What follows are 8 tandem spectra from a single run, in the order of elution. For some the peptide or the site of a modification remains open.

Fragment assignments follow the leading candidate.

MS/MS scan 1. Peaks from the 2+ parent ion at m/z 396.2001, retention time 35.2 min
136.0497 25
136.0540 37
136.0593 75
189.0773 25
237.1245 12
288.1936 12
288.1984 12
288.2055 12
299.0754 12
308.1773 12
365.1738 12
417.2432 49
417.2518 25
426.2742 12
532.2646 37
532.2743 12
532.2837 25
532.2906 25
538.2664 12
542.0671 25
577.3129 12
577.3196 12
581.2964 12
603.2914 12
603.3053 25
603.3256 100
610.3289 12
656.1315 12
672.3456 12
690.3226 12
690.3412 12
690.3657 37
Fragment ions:
m/z 288.2055: y2
m/z 417.2432: y3
m/z 532.2743: y4
m/z 603.3053: y5
m/z 690.3412: y6
Plausible peptides: {"TSADELR": 0.90}
Intensity explained: 15%
Stretches of unproven order: L6-R7

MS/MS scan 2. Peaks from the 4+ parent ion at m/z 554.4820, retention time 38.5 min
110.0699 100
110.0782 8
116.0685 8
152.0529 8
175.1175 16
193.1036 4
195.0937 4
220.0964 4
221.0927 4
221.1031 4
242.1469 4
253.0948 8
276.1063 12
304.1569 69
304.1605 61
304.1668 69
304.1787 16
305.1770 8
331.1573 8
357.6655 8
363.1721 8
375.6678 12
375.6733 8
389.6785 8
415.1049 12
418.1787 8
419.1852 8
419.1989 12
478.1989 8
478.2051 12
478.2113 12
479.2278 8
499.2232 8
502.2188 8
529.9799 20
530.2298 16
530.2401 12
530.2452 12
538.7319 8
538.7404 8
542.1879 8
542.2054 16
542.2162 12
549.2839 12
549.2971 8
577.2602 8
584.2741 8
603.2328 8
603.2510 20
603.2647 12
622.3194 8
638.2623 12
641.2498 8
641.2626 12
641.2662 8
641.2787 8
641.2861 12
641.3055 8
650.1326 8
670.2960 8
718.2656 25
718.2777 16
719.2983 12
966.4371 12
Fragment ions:
m/z 175.1175: y1
m/z 304.1605: y2
m/z 419.1852: y3
m/z 641.2498: y10(2+)
m/z 719.2983: y12(2+)
m/z 542.2054: b4
m/z 641.2662: b5
m/z 418.1787: b7(2+)
m/z 603.2328: y5-H3PO4
m/z 718.2656: y6-H3PO4
m/z 670.2960: y12-H3PO4(2+)
m/z 221.1031: b2-CH4SO
m/z 478.2051: b4-CH4SO
m/z 502.2188: b9-H2O(2+)
m/z 529.9799: prec-H3PO4(4+)
m/z 110.0699: imm(H)
m/z 530.2298: prec-H3PO4(4+) iso1
Plausible peptides: {"HM[+15.9949]QEVHGVSIQHDS[+79.9663]DDER": 0.95, "HM[+15.9949]QEVHGVS[+79.9663]IQHDSDDER": 0.05}
Intensity explained: 37%
Protein match: C2H2-type domain-containing protein (CHLRE_03g152150v5, A8J2L0)
Stretches of unproven order: H1-E4, S9-D15

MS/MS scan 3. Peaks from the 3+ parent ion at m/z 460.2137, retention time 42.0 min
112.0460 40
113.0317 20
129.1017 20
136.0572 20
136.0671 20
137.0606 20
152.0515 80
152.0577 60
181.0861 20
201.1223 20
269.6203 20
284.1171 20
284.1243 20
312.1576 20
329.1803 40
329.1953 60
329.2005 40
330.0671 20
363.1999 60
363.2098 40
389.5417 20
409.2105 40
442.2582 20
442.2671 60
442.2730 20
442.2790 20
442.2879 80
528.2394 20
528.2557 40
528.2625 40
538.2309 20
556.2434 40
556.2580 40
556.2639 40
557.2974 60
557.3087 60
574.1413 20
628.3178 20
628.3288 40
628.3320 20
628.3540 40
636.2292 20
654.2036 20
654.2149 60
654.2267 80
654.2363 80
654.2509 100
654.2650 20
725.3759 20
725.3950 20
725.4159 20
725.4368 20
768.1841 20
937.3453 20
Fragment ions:
m/z 329.1953: y3
m/z 442.2790: y4
m/z 557.3087: y5
m/z 725.3950: y7
m/z 363.1999: y7(2+)
m/z 654.2267: b6
m/z 937.3453: b9
m/z 556.2434: b6-H3PO4
Plausible peptides: {"RGGS[+79.9663]SEPADLPGR": 0.70, "RGGSS[+79.9663]EPADLPGR": 0.20}
Protein match: Uncharacterized protein (CHLRE_07g319000v5, A0A2K3DIW3)

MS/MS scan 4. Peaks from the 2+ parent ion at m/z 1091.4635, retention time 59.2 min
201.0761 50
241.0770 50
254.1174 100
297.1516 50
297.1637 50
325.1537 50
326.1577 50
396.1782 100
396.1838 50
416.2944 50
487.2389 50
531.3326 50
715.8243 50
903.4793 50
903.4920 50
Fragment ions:
m/z 416.2944: y3
m/z 531.3326: y4
m/z 903.4793: y7
m/z 254.1174: b3
m/z 325.1537: b4
m/z 396.1838: b5
m/z 715.8243: y12-H3PO4(2+)
Plausible peptides: {"[-17.0265]-QAAAAEELDDS[+79.9663]DNEEDKLR": 0.90}
Intensity explained: 47%
Protein match: PHD-type domain-containing protein (CHLRE_16g694208v5, A0A2K3CSE1)
Stretches of unproven order: Q1-A3, E6-D12, N13-E15, K17-R19

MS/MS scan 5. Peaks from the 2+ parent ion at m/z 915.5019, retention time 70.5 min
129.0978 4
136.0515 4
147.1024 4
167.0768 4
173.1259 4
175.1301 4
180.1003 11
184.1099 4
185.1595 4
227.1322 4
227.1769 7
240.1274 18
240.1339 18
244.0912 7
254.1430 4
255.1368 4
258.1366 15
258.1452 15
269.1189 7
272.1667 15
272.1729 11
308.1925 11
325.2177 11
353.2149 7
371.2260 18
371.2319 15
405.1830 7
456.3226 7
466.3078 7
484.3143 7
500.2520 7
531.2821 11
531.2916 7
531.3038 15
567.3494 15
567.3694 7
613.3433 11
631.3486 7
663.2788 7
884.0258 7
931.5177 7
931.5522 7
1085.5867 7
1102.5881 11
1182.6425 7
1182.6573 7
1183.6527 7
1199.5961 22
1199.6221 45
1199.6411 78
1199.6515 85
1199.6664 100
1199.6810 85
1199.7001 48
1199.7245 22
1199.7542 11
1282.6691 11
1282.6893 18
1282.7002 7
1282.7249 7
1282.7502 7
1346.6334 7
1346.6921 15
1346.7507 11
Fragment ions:
m/z 272.1729: y2
m/z 531.2916: y5
m/z 931.5177: y9
m/z 1102.5881: y11
m/z 1199.6411: y12
m/z 1346.6921: y13
m/z 258.1452: b3
m/z 371.2260: b4
m/z 484.3143: b5
m/z 631.3486: b6
m/z 240.1339: b3-H2O
m/z 353.2149: b4-H2O
m/z 466.3078: b5-H2O
m/z 567.3494: b6-CH4SO
m/z 613.3433: b6-H2O
m/z 1282.6691: b13-NH3
m/z 456.3226: a5
Plausible peptides: {"GTVLLM[+15.9949]PNGSSIITSAPR": 0.90}
Intensity explained: 26%
Protein match: Peptidase M24 domain-containing protein (CHLRE_13g604650v5, A8JAW4)
Stretches of unproven order: G1-V3, N8-G9, S10-I13, T14-A16, P17-R18

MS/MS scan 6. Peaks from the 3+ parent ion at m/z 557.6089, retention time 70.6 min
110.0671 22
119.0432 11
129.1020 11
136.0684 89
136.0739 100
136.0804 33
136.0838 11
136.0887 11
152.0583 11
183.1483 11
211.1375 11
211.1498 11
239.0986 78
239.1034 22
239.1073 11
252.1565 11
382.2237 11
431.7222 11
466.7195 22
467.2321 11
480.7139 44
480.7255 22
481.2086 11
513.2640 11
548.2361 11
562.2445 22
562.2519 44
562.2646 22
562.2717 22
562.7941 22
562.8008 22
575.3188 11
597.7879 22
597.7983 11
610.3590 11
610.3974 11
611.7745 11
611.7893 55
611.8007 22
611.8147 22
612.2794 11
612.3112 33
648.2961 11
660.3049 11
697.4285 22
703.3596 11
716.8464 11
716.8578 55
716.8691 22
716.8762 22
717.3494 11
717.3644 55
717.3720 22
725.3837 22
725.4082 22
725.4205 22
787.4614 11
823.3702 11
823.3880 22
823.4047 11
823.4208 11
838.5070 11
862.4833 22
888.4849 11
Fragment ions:
m/z 239.1034: y2
m/z 823.3702: b7
m/z 480.7139: b8(2+)
m/z 562.2519: b9(2+)
m/z 611.7893: b10(2+)
m/z 660.3049: b11(2+)
m/z 716.8578: b12(2+)
m/z 382.2237: b4-H3PO4
m/z 612.3112: b6-H3PO4
m/z 725.3837: b7-H3PO4
m/z 431.7222: b8-H3PO4(2+)
m/z 513.2640: b9-H3PO4(2+)
m/z 562.7941: b10-H3PO4(2+)
m/z 136.0739: imm(Y)
Plausible peptides: {"RVGS[+79.9663]TEIHYVPLYG": 0.65, "RVGST[+79.9663]EIHYVPLYG": 0.35}
Protein match: Uncharacterized protein (CHLRE_10g426152v5, A0A2K3D9I8)

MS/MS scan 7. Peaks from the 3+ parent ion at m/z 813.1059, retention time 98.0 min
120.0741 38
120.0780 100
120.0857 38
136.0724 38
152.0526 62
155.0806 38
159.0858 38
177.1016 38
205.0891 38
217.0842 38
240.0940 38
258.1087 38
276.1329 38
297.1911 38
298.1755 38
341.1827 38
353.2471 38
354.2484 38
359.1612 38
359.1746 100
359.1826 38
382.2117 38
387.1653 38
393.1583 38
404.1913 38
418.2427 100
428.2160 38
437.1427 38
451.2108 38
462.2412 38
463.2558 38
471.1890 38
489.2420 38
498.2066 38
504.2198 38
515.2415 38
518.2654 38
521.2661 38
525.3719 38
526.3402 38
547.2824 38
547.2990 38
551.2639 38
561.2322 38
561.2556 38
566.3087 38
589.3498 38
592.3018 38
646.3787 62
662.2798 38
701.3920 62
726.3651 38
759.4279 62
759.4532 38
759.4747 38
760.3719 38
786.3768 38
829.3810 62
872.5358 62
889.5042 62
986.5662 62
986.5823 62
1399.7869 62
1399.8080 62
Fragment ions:
m/z 418.2427: y3
m/z 547.2824: y4
m/z 759.4279: y6
m/z 872.5358: y7
m/z 986.5662: y8
m/z 1399.7869: y11
m/z 258.1087: b3
m/z 240.0940: b3-H2O
m/z 387.1653: b4-H2O
m/z 276.1329: int. AGF
m/z 404.1913: int. FQQ
m/z 120.0780: imm(F)
Plausible peptides: {"EAGFQQYTINWLNLLVEKDR": 0.90}
Intensity explained: 24%
Protein match: ATP synthase delta chain, chloroplastic (ATPD, Q42687)
Stretches of unproven order: E1-G3, F4-I9, N10-L12, L15-V16, K18-R20

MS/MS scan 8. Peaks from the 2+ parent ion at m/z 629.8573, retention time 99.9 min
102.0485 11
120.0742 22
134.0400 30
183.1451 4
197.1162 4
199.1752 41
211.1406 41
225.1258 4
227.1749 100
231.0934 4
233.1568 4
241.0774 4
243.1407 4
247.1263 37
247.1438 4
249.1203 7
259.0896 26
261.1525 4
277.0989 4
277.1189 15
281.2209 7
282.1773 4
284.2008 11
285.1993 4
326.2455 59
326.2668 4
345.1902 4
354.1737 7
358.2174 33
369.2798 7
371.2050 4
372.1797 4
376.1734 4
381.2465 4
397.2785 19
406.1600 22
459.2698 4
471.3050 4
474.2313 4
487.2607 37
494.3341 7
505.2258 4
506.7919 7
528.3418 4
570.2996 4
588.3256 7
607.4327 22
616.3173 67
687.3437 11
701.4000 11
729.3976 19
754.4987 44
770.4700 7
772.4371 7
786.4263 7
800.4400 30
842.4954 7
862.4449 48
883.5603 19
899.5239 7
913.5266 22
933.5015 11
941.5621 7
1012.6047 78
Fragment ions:
m/z 247.1263: y2
m/z 376.1734: y3
m/z 227.1749: b2
m/z 326.2455: b3
m/z 397.2785: b4
m/z 494.3341: b5
m/z 754.4987: b7
m/z 372.1797: int. EEL
m/z 406.1600: int. FEE
Plausible peptides: {"LLVAPLFEELD": 0.99}
Intensity explained: 28%
Protein match: DAGKc domain-containing protein (CHLRE_12g530550v5, A0A2K3D4S3)
Stretches of unproven order: L6-F7, L10-D11

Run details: The sample was sourced from Chlamydomonas reinhardtii. Phosphoproteomics of Chlamydomonas reinhardtii wild type and phototropin mutant cells to find kinases in the phototropin signaling pathway. Cells were dark acclimated and then exposed to blue light. Protein digestion was performed with trypsin. Instrument used: TripleTOF 5600.